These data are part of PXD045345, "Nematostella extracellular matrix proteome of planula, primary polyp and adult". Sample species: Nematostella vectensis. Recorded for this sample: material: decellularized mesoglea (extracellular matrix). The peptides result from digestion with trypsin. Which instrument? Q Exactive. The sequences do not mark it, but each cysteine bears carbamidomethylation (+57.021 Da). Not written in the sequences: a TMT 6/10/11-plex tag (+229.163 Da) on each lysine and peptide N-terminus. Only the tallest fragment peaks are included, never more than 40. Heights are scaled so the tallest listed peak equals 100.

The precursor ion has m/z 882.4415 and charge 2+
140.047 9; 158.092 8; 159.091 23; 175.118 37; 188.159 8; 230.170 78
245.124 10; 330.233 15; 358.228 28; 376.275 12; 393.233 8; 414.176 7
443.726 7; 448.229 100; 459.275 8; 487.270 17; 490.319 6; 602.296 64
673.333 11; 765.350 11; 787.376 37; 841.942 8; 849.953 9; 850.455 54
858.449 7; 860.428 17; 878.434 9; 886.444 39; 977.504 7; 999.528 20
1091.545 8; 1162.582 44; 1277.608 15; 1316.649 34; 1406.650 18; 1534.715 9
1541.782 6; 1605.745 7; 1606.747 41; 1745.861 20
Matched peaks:
y1-NH3 158.092
W immonium 159.091
y1 175.118
whole tag 230.170
y2-NH3 245.124
a1 330.233
b1 358.228
y3 448.229
a2 459.275
b2 487.270
b3 602.296
b4 673.333
y6 765.350
b5 787.376
a6 858.449
y7-H2O 860.428
y7 878.434
b6 886.444
y8 977.504
b7 999.528
y9 1091.545
y10 1162.582
y11 1277.608
b10 1316.649
y12 1406.650
Peptide call: QEDANVITTDWSR - very high, 99%
Chemical formula: C72[13C]4H119N20[15N]O27
Theoretical neutral mass: 1762.8689 Da
Explained intensity: 76%
Neutral mass: 1762.868 Da
Residues the ladder does not order: T8-D10, W11-S12